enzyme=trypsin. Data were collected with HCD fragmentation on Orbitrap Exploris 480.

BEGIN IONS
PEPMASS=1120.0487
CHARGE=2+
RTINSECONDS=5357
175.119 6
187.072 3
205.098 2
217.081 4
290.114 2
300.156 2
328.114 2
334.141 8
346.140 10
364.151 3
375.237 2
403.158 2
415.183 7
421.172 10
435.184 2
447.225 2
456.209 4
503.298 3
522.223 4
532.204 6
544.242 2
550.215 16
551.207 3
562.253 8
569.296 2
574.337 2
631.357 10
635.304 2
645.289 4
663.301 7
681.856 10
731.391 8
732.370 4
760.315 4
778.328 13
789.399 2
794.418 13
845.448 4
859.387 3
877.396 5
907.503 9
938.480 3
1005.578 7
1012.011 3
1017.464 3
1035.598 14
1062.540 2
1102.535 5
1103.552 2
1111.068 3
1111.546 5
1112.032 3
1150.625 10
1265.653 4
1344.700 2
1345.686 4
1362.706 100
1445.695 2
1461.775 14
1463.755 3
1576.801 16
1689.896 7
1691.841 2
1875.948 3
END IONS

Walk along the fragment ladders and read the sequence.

Precursor (2+) at m/z 1120.0487: neutral mass 2238.083 Da.

y series read C-terminus first; origin at water plus a proton (19.018):
y1 175.119: +156.101 = R
y3 375.237: +200.118 = possibly L/I + S, or T + V (order not shown)
y4 503.298: +128.061 = Q
y5 574.337: +71.039 = A
y6 631.357: +57.020 = G
y7 794.418: +163.061 = Y
y8 907.503: +113.085 = L/I
y9 1035.598: +128.095 = K
y10 1150.625: +115.027 = D
y11 1265.653: +115.028 = D
y12 1362.706: +97.053 = P
y13 1461.775: +99.069 = V
y14 1576.801: +115.026 = D
y15 1689.896: +113.095 = L/I
y17 1875.948: +186.052 = possibly A + D, or E + G (order not shown)
Last y ion to MH+: 363.14 = an open gap

The b series goes from the N-terminus, and its starting value is a proton (1.007):
b2 217.081: +216.074 = possibly D + T, or E + S (order not shown)
b3 364.151: +147.070 = F
b4 421.172: +57.021 = G
b5 550.215: +129.043 = E
b6 663.301: +113.086 = L/I
b7 778.328: +115.027 = D
b8 877.396: +99.068 = V
b? 1445.695: +568.299 = an open gap

These steps get as far as [216.074 Da]FGELDVPDDKLYGAQ[200.118 Da]R, leaving the gaps open. L = Leu or Ile.

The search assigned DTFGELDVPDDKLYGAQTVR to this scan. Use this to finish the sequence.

DT weighs 216.075, for the gap of 216.074.
TV weighs 200.116, for the gap of 200.118.
The whole peptide comes to 2238.080 Da, against 2238.083 measured.

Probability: 99%
Peaks accounted for: 175.119 = y1; 187.072 = internal GE; 205.098 = internal FG; 217.081 = b2; 300.156 = internal GEL; 328.114 = internal PDD; 334.141 = internal FGE; 346.140 = b3-H2O; 364.151 = b3; 375.237 = y3; 415.183 = internal GELD; 421.172 = b4; 447.225 = internal FGEL; 456.209 = internal PDDK; 503.298 = y4; 522.223 = a5; 532.204 = b5-H2O; 550.215 = b5; 569.296 = internal PDDKL; 574.337 = y5; 631.357 = y6; 635.304 = a6; 645.289 = b6-H2O; 663.301 = b6; 681.856 = y12++; 731.391 = y13++; 760.315 = b7-H2O; 778.328 = b7; 794.418 = y7; 845.448 = y15++; 859.387 = b8-H2O; 877.396 = b8; 907.503 = y8; 938.480 = y17++; 1012.011 = y18++; 1035.598 = y9; 1062.540 = y19++; 1111.546 = precursor-NH3++; 1150.625 = y10; 1265.653 = y11; 1344.700 = y12-H2O; 1345.686 = y12-NH3; 1362.706 = y12; 1445.695 = b13; 1461.775 = y13; 1576.801 = y14; 1689.896 = y15; 1875.948 = y17